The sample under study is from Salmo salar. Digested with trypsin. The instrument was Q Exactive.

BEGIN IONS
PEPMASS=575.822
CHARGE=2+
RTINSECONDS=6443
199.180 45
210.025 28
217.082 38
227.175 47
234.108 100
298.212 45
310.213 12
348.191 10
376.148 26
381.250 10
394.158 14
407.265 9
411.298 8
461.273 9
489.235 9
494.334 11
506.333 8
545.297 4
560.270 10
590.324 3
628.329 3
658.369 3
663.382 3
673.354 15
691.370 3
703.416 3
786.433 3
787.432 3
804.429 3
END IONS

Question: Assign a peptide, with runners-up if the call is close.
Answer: LLALYETISQ
How sure: 99%

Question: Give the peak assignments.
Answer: a2 199.180; y2-NH3 217.082; b2 227.175; y2 234.108; b3 298.212; internal ALY 348.191; internal YET-H2O 376.148; internal YET 394.158; b4 411.298; internal LALY 461.273; b7-H2O 786.433